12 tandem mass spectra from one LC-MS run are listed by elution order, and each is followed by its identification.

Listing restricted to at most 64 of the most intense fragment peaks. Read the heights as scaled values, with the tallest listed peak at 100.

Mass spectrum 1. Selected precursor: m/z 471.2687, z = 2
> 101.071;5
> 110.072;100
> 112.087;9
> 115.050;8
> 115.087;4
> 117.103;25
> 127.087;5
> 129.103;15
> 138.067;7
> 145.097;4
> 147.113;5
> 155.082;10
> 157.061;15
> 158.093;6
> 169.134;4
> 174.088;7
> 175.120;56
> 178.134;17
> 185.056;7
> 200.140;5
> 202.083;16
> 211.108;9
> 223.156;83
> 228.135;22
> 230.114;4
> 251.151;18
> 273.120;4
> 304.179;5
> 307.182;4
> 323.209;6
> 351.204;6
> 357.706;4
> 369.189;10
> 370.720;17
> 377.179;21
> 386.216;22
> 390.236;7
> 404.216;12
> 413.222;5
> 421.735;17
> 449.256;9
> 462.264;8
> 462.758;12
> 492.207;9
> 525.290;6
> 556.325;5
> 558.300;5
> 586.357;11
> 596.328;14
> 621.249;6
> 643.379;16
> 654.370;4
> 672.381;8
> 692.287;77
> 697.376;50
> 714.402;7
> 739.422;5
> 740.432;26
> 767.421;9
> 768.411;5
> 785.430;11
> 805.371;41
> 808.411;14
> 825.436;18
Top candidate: VQTARPNR
Certainty: high
Runners-up: none close
Peak labels: 101.071 [Q immonium], 112.087 [R-NH3 immonium], 158.093 [y1-NH3], 175.120 [y1], 200.140 [a2], 211.108 [b2-NH3], 228.135 [b2], 307.182 [y5(2+)], 357.706 [y6(2+)], 369.189 [y3-NH3], 386.216 [y3], 413.222 [y7-NH3(2+)], 421.735 [y7(2+)], 462.264 [precursor-H2O(2+)], 462.758 [precursor-NH3(2+)], 525.290 [y4-NH3], 556.325 [b5], 596.328 [y5-NH3], 697.376 [y6-NH3], 714.402 [y6], 739.422 [a7], 767.421 [b7], 825.436 [y7-NH3]
Probably co-isolated: HIAEDSDR (2+), giving 251.151 [b2], 377.179 [y3], 492.207 [y4], 621.249 [y5], 692.287 [y6], 805.371 [y7]

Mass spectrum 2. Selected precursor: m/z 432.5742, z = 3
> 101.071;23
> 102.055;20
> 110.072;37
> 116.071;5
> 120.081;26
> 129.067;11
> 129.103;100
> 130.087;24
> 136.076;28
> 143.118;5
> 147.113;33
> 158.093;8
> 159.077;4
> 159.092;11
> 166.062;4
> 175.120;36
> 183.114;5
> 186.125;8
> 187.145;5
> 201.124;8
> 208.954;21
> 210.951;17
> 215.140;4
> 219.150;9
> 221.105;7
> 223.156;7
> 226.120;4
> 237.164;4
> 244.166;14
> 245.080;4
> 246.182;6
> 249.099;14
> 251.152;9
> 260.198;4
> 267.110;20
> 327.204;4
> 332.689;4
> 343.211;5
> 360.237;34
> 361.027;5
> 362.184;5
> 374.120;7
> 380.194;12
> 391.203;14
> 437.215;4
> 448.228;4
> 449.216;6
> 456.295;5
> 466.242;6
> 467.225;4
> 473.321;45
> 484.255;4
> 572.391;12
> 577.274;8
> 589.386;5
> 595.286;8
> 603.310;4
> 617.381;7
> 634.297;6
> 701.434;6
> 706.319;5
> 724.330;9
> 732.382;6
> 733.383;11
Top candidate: EHLSQEVLGKR
Certainty: high
Runners-up: none close
Peak labels: 101.071 [Q immonium], 102.055 [a1], 110.072 [H immonium], 158.093 [y1-NH3], 175.120 [y1], 237.164 [y4(2+)], 249.099 [b2-H2O], 267.110 [b2], 343.211 [y3-NH3], 360.237 [y3], 362.184 [b3-H2O], 380.194 [b3], 449.216 [b4-H2O], 456.295 [y4-NH3], 466.242 [internal HLSQ], 467.225 [b4], 473.321 [y4], 572.391 [y5], 577.274 [b5-H2O], 595.286 [b5], 701.434 [y6], 706.319 [b6-H2O], 724.330 [b6]

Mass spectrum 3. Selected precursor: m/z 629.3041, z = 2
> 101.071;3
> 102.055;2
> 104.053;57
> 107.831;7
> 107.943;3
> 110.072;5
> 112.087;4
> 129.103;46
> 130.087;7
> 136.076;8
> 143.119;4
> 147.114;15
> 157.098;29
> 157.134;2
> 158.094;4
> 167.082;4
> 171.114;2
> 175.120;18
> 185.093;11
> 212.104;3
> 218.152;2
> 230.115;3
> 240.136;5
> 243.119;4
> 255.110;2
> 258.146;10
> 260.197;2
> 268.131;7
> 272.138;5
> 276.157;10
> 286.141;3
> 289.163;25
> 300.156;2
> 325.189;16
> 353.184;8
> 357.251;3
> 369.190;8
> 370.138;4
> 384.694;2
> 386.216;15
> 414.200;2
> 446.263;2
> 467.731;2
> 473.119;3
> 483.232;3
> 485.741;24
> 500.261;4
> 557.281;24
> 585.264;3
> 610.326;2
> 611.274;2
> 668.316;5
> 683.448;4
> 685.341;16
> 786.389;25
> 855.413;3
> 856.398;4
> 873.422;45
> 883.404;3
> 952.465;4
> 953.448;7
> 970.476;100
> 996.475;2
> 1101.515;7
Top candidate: GVMPSTQGNPNR
Certainty: high
Runners-up: none close
Peak labels: 101.071 [Q immonium], 104.053 [M immonium], 112.087 [R-NH3 immonium], 129.103 [a2], 157.098 [b2], 158.094 [y1-NH3], 167.082 [internal PS-H2O], 175.120 [y1], 185.093 [internal PS], 212.104 [internal NP], 230.115 [internal TQ], 268.131 [internal PST-H2O], 272.138 [y2-NH3], 286.141 [internal PST], 289.163 [y2], 369.190 [y3-NH3], 384.694 [y7-H2O(2+)], 386.216 [y3], 414.200 [internal PSTQ], 483.232 [y4-NH3], 485.741 [y9(2+)], 500.261 [y4], 557.281 [y5], 585.264 [internal PSTQGN], 668.316 [y6-NH3], 685.341 [y6], 786.389 [y7], 855.413 [y8-H2O], 856.398 [y8-NH3], 873.422 [y8], 952.465 [y9-H2O], 953.448 [y9-NH3], 970.476 [y9], 1101.515 [y10]

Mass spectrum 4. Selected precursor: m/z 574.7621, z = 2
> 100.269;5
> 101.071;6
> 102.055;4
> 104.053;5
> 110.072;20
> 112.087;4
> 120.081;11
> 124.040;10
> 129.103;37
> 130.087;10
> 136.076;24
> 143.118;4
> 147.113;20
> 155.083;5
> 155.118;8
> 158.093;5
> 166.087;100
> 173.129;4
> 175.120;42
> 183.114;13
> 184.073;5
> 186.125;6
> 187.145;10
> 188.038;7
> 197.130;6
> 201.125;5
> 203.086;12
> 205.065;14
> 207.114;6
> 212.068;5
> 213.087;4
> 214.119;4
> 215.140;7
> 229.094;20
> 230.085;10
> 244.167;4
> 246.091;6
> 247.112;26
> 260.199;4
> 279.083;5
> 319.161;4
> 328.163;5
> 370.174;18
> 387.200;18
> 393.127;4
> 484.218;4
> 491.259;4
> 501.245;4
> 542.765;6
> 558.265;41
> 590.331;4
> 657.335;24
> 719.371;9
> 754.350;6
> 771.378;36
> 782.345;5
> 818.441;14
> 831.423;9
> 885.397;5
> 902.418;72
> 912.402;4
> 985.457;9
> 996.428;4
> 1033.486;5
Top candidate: VM(+15.99)MNVGNPDR
Certainty: high
Runners-up: none close
Peak labels: 104.053 [M immonium], 112.087 [R-NH3 immonium], 158.093 [y1-NH3], 175.120 [y1], 183.114 [b2-CH4SO], 247.112 [b2], 370.174 [y3-NH3], 387.200 [y3], 393.127 [internal M(+15.99)MN], 484.218 [y4-NH3], 501.245 [y4], 542.765 [precursor-CH4SO(2+)], 558.265 [y5], 657.335 [y6], 754.350 [y7-NH3], 771.378 [y7], 885.397 [y8-NH3], 902.418 [y8], 985.457 [y9-CH4SO]

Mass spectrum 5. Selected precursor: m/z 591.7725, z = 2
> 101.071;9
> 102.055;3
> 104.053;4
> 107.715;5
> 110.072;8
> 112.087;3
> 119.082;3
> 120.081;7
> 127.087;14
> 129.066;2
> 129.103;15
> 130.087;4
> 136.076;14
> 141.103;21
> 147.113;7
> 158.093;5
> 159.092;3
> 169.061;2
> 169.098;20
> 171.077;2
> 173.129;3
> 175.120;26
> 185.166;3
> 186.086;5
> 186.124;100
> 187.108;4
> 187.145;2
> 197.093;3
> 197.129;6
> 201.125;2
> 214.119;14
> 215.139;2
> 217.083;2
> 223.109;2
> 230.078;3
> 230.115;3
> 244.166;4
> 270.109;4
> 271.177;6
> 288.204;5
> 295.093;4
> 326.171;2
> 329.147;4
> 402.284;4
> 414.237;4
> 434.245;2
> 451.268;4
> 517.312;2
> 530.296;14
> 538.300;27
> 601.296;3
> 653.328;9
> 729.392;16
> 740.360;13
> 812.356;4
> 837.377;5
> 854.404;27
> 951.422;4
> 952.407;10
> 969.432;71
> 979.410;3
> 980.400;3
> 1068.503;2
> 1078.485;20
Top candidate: NVDNSDSYLR
Certainty: high
Runners-up: none close
Peak labels: 112.087 [R-NH3 immonium], 136.076 [Y immonium], 158.093 [y1-NH3], 175.120 [y1], 186.124 [a2], 197.093 [b2-NH3], 214.119 [b2], 230.078 [internal DN], 271.177 [y2-NH3], 288.204 [y2], 329.147 [b3], 434.245 [y3-NH3], 451.268 [y3], 538.300 [y4], 653.328 [y5], 740.360 [y6], 837.377 [y7-NH3], 854.404 [y7], 951.422 [y8-H2O], 952.407 [y8-NH3], 969.432 [y8], 1068.503 [y9]

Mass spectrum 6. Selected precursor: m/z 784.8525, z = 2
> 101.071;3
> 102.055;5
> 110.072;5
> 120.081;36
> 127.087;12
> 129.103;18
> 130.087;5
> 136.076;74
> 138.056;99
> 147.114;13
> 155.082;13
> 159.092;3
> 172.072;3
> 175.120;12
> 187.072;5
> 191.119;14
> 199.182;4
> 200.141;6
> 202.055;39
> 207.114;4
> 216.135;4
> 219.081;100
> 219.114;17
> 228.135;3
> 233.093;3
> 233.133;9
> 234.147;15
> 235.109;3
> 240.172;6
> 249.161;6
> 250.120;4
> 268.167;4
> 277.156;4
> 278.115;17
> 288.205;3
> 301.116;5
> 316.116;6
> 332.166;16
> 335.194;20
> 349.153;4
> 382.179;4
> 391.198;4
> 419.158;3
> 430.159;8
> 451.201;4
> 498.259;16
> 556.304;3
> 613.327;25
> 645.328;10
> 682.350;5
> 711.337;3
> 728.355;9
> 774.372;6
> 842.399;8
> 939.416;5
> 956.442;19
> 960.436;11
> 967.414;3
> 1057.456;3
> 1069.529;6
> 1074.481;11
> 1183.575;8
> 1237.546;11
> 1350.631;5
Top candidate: AM(+15.99)IYNGEEFYTSK
Certainty: high
Runners-up: none close
Peak labels: 102.055 [E immonium], 120.081 [F immonium], 129.103 [y1-H2O], 130.087 [y1-NH3], 136.076 [Y immonium], 147.114 [y1], 155.082 [b2-CH4SO], 172.072 [internal NG], 187.072 [internal GE], 216.135 [y2-H2O], 219.081 [b2], 234.147 [y2], 249.161 [internal IY-CO], 250.120 [internal YN-CO], 268.167 [b3-CH4SO], 277.156 [internal IY], 278.115 [internal YN], 301.116 [internal NGE], 316.116 [internal GEE], 332.166 [b3], 335.194 [y3], 391.198 [internal IYN], 430.159 [internal NGEE], 498.259 [y4], 645.328 [y5], 774.372 [y6], 960.436 [y8], 1057.456 [y9-NH3], 1074.481 [y9], 1237.546 [y10], 1350.631 [y11]

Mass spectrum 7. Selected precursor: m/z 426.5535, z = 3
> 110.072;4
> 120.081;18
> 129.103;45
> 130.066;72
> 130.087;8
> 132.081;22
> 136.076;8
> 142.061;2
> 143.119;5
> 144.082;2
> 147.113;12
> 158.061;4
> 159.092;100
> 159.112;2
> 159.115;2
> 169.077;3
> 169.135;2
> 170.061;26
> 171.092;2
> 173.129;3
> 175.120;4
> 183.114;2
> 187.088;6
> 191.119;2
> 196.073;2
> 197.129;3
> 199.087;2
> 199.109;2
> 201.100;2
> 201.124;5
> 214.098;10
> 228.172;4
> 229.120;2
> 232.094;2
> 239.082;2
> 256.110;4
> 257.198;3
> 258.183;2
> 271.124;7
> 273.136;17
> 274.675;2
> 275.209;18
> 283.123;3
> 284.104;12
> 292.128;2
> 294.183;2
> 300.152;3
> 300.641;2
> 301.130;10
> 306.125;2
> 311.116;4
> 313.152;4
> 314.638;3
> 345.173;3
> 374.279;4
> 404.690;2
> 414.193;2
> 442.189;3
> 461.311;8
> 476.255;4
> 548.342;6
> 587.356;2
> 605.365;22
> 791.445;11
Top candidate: WNWWGSSVKK
Certainty: high
Runners-up: none close
Peak labels: 129.103 [y1-H2O], 130.087 [y1-NH3], 147.113 [y1], 159.092 [W immonium], 228.172 [internal VK], 232.094 [internal GSS], 257.198 [y2-H2O], 258.183 [y2-NH3], 273.136 [a2], 274.675 [y5(2+)], 275.209 [y2], 283.123 [b2-H2O], 284.104 [b2-NH3], 294.183 [y6-H2O(2+)], 301.130 [b2], 374.279 [y3], 461.311 [y4], 548.342 [y5], 587.356 [y6-H2O], 605.365 [y6], 791.445 [y7]

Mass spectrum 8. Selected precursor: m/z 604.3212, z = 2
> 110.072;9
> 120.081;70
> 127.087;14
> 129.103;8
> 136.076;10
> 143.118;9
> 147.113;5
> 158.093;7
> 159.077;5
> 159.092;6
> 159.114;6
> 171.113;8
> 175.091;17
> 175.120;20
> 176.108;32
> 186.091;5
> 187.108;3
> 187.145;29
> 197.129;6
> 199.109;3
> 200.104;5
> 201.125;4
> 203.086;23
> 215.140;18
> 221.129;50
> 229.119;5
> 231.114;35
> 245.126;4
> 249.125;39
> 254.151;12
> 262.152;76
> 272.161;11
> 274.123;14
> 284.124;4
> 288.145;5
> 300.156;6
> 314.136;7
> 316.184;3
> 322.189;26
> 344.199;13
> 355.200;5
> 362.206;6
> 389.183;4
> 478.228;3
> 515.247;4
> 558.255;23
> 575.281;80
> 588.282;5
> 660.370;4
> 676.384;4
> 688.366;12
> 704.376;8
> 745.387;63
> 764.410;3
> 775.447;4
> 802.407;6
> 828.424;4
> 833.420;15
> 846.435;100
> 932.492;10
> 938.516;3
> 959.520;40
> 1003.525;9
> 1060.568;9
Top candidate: FTITGLPTDSR
Certainty: high
Runners-up: none close
Peak labels: 120.081 [F immonium], 143.118 [internal GL-CO], 158.093 [y1-NH3], 159.077 [internal TG], 171.113 [internal GL], 175.120 [y1], 187.145 [internal TI-CO], 197.129 [internal TI-H2O], 199.109 [internal PT], 215.140 [internal TI], 221.129 [a2], 231.114 [b2-H2O], 245.126 [y2-NH3], 249.125 [b2], 254.151 [internal ITG-H2O], 262.152 [y2], 272.161 [internal ITG], 288.145 [y5(2+)], 314.136 [internal PTD], 344.199 [b3-H2O], 362.206 [b3], 478.228 [y4], 558.255 [y5-NH3], 575.281 [y5], 688.366 [y6], 745.387 [y7], 828.424 [y8-H2O], 846.435 [y8], 959.520 [y9], 1060.568 [y10]
Probably co-isolated: AMAVEVPADFR (2+), giving 203.086 [b2], 274.123 [b3], 322.189 [y2], 704.376 [y6], 833.420 [y7], 932.492 [y8], 1003.525 [y9]

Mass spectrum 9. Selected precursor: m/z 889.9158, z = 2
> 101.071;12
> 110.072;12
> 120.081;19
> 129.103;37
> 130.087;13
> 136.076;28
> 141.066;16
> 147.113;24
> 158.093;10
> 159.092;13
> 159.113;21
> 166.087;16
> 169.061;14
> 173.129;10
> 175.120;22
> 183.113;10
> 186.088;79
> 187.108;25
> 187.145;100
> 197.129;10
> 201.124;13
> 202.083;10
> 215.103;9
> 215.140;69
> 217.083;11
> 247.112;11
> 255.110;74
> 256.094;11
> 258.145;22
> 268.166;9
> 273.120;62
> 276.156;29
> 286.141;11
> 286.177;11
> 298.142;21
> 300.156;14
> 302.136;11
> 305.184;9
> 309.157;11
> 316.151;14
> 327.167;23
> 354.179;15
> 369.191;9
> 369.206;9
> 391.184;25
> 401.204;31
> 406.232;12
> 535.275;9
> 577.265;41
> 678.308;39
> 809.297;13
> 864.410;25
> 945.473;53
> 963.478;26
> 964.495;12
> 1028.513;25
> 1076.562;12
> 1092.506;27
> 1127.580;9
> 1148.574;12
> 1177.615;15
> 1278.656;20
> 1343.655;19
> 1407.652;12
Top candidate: ANSVDTVM(+15.99)GPLTWDEK
Certainty: high
Runners-up: none close
Peak labels: 129.103 [y1-H2O], 130.087 [y1-NH3], 147.113 [y1], 158.093 [a2], 159.092 [W immonium], 169.061 [b2-NH3], 186.088 [b2], 255.110 [b3-H2O], 256.094 [b3-NH3], 258.145 [y2-H2O], 268.166 [internal GPL], 273.120 [b3], 276.156 [y2], 298.142 [internal VDT-H2O], 302.136 [internal SVD], 316.151 [internal VDT], 354.179 [b4-H2O], 391.184 [y3], 577.265 [y4], 678.308 [y5], 945.473 [y8], 1028.513 [y9-CH4SO], 1092.506 [y9], 1127.580 [y10-CH4SO], 1343.655 [y12-CH4SO], 1407.652 [y12]

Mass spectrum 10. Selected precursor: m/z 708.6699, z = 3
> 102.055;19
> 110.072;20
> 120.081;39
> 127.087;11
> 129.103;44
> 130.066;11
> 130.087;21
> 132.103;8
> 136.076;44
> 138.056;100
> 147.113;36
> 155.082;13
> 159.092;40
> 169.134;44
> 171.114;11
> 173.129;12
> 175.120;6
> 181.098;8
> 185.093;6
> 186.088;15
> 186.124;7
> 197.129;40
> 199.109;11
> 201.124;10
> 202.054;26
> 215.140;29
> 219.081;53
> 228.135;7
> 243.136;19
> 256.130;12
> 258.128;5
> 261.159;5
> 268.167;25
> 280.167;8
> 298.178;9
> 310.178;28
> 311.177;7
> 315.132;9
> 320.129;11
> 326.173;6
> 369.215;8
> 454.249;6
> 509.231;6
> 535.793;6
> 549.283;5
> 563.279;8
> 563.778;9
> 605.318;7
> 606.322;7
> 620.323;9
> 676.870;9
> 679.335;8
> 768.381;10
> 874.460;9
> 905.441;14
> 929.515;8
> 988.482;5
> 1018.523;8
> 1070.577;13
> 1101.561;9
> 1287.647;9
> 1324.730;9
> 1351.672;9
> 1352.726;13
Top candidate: AM(+15.99)TPVAWWM(+15.99)LHEETVYK
Certainty: fairly high
Runners-up: none close
Peak labels: 102.055 [E immonium], 110.072 [H immonium], 129.103 [y1-H2O], 130.087 [y1-NH3], 136.076 [Y immonium], 147.113 [y1], 155.082 [b2-CH4SO], 159.092 [W immonium], 219.081 [b2], 256.130 [b3-CH4SO], 268.167 [internal PVA], 280.167 [internal TPV-H2O], 298.178 [internal TPV], 310.178 [y2], 320.129 [b3], 369.215 [internal TPVA], 454.249 [internal PVAW], 768.381 [y6], 905.441 [y7], 1018.523 [y8], 1101.561 [y9-CH4SO], 1287.647 [y10-CH4SO]

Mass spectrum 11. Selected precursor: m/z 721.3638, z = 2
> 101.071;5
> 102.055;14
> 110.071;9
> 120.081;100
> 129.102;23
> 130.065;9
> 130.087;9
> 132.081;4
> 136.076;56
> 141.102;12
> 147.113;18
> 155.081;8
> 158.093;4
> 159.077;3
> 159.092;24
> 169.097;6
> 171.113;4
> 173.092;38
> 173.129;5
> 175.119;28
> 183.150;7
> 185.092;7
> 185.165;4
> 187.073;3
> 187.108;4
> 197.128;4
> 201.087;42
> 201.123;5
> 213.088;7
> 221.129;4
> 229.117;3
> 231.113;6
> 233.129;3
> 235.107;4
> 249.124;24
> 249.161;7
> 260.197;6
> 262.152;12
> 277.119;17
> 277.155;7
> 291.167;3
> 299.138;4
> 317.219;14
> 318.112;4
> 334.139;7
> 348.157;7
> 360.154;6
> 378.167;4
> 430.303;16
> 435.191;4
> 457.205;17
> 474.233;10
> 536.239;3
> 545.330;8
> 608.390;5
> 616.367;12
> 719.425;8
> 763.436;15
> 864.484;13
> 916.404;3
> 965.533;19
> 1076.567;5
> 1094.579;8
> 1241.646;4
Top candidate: AEFETTFADLGLK
Certainty: high
Runners-up: none close
Peak labels: 102.055 [E immonium], 120.081 [F immonium], 129.102 [y1-H2O], 130.087 [y1-NH3], 147.113 [y1], 159.077 [internal AD-CO], 171.113 [internal LG], 173.092 [a2], 187.073 [internal AD], 201.087 [b2], 201.123 [internal DL-CO], 221.129 [internal TF-CO], 229.117 [internal DL], 231.113 [internal TF-H2O], 249.124 [internal TF], 260.197 [y2], 277.119 [internal EF], 317.219 [y3], 334.139 [internal FAD], 348.157 [b3], 360.154 [internal FET-H2O], 378.167 [internal FET], 430.303 [y4], 435.191 [internal TFAD], 545.330 [y5], 616.367 [y6], 763.436 [y7], 864.484 [y8], 965.533 [y9], 1076.567 [y10-H2O], 1094.579 [y10], 1241.646 [y11]

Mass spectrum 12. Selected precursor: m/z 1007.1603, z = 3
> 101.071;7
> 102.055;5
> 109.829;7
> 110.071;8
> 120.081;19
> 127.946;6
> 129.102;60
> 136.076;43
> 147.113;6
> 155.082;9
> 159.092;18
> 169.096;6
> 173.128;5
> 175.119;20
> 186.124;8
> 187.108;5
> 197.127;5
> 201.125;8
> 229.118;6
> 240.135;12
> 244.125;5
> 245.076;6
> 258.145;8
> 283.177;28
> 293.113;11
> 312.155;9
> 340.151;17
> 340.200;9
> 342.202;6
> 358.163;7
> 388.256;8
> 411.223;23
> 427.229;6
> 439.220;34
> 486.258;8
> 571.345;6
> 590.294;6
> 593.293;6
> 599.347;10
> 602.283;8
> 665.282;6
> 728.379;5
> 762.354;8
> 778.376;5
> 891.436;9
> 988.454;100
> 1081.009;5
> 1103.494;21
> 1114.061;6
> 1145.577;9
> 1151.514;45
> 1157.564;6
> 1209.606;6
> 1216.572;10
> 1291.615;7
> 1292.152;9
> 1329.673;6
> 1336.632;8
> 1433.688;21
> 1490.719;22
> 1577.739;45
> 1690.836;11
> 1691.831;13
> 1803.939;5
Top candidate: (-17.03)-QDLVYEKEDLLISGPGKYPEYNFYR
Certainty: high
Runners-up: none close
Peak labels: 101.071 [Q immonium], 102.055 [E immonium], 120.081 [F immonium], 136.076 [Y immonium], 155.082 [internal GP], 173.128 [internal IS-CO], 175.119 [y1], 186.124 [internal GK], 201.125 [internal IS], 229.118 [internal DL], 240.135 [internal EK-H2O], 245.076 [internal ED], 258.145 [internal EK], 283.177 [internal PGK], 293.113 [internal YE], 312.155 [a3], 340.151 [b3], 340.200 [internal GPGK], 342.202 [internal DLL], 358.163 [internal EDL], 411.223 [a4], 439.220 [b4], 486.258 [internal KEDL], 602.283 [b5], 762.354 [y5], 988.454 [b8], 1103.494 [b9], 1151.514 [y8], 1209.606 [y20(2+)], 1216.572 [b10], 1329.673 [b11], 1336.632 [y10], 1433.688 [y11], 1490.719 [y12], 1577.739 [y13], 1690.836 [y14], 1691.831 [y14 iso1]

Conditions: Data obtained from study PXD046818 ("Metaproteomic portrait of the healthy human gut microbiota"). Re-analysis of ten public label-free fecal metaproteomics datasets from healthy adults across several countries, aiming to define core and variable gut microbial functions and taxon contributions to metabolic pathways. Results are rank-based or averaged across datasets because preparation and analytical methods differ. Fecal samples from existing datasets; LC-MS/MS data-dependent label-free acquisition on Orbitrap instruments, no subcellular or offline peptide fractionation; preparation per original studies. The sample: organism: human gut metagenome; material: feces; clinical group: healthy. The sample was digested using trypsin. The measurements used orbitrap as the mass spectrometer and HCD for fragmentation.